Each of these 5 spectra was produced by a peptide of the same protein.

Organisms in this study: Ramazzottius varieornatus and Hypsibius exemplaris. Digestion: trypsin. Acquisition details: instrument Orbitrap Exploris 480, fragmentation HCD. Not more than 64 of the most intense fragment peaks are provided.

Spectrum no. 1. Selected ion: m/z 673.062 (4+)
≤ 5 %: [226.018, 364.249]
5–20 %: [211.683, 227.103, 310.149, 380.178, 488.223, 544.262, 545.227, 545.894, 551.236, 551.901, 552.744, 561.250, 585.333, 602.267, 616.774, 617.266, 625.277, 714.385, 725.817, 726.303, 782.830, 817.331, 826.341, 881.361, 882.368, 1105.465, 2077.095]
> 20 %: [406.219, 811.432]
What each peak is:
585.333  y(5)
714.385  y(6) +E
811.432  y(7) +P
406.219  y(7)^2
310.149  b(3) +HAT
544.262  b(5) +PH
380.178  b(7)^2 +SQ
488.223  b(9)^2 +TD
552.744  b(10)^2 +E
616.774  b(11)^2 +Q
725.817  b(12)^2 +W(+31.99)
782.830  b(13)^2 +N
826.341  b(14)^2 +S
551.236  b(14)^3
817.331  b(14)-H2O^2
881.361  b(15)-H2O^2
227.103  int. PE
Proposed peptide: HATPHSQTDEQW(+31.99)NSQVPEINNPK [probable]

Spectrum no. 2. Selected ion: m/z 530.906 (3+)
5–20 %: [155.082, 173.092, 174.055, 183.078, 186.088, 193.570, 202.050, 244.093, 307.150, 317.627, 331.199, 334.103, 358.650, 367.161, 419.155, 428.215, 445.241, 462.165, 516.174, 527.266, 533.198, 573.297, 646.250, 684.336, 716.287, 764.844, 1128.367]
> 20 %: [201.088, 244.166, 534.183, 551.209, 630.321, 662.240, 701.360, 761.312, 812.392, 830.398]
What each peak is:
244.166  y(2) +PK
331.199  y(3) +S
445.241  y(4) +N
573.297  y(5) +Q
630.321  y(6) +G
701.360  y(7) +A
830.398  y(8) +E
201.088  b(2) +AE
419.155  b(3) +W(+31.99)
534.183  b(4) +D
662.240  b(5) +Q
761.312  b(6) +V
428.215  y(4)-NH3
307.150  y(6)-NH3^2
684.336  y(7)-NH3
812.392  y(8)-H2O
183.078  b(2)-H2O
516.174  b(4)-H2O
173.092  a(2)
186.088  int. GQ
244.093  int. DQ
334.103  int. W(+31.99)D
462.165  int. W(+31.99)DQ
Proposed peptide: AEW(+31.99)DQVEAGQNSPK [probable]

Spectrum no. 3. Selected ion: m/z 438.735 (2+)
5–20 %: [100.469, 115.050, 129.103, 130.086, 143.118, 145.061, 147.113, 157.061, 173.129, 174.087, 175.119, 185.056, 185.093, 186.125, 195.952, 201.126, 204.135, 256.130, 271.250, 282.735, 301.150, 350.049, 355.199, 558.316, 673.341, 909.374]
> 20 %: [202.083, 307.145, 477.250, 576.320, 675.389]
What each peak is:
147.113  y(1) +K
204.135  y(2) +G
307.145  y(3) +C
477.250  y(5) +GL
576.320  y(6) +V
675.389  y(7) +V
202.083  b(2) +SN
301.150  b(3) +V
673.341  b(7)
129.103  y(1)-H2O
130.086  y(1)-NH3
186.125  y(2)-H2O
185.056  b(2)-NH3
174.087  a(2)
Proposed peptide: SNVVGLCGK [confident]

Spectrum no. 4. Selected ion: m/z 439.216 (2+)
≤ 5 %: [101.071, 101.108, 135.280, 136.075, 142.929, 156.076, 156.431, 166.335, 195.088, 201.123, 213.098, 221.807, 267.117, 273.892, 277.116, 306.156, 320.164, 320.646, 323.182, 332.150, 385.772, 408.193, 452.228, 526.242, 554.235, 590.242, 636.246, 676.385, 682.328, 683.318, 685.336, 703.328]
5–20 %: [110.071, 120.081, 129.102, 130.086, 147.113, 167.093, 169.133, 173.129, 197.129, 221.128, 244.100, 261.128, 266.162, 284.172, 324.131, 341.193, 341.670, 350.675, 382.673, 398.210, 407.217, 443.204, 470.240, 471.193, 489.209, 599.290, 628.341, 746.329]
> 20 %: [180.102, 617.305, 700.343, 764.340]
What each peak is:
147.113  y(1) +K
284.172  y(2) +H
341.193  y(3) +G
470.240  y(4) +E
617.305  y(5) +F
764.340  y(6) +M(+15.99)
382.673  y(6)^2
261.128  b(2) +IM(+15.99)
408.193  b(3) +F
129.102  y(1)-H2O
130.086  y(1)-NH3
266.162  y(2)-H2O
323.182  y(3)-H2O
452.228  y(4)-H2O
599.290  y(5)-H2O
700.343  y(6)-CH4SO
746.329  y(6)-H2O
350.675  y(6)-CH4SO^2
197.129  b(2)-CH4SO
407.217  precursor-CH4SO^2
324.131  int. EGH
101.108  immonium K
110.071  immonium H
120.081  immonium F
Proposed peptide: IM(+15.99)FEGHK [confident]

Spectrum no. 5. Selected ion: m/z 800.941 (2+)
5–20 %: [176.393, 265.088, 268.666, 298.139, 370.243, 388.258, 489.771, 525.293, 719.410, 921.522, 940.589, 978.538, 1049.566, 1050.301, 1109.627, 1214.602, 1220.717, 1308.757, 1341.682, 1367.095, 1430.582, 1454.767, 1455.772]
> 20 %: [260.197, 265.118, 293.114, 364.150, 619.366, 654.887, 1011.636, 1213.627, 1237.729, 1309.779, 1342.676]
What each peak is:
260.197  y(2) +LK
388.258  y(3) +Q
940.589  y(8)
1011.636  y(9) +A
1237.729  y(11) +PE
619.366  y(11)^2
1308.757  y(12) +A
654.887  y(12)^2
719.410  y(13)^2 +E
293.114  b(2) +YE
364.150  b(3) +A
1213.627  b(11)
1341.682  b(12) +Q
1454.767  b(13) +L
370.243  y(3)-H2O
1220.717  y(11)-NH3
265.118  a(2)
298.139  int. EAP
1342.676  b(12) 13C
1455.772  b(13) 13C
Proposed peptide: YEAPEASRPIVQLK [confident]

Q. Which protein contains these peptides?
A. Vitellogenin-6 (BV898_04117, A0A1W0X3L9, Hypsibius exemplaris).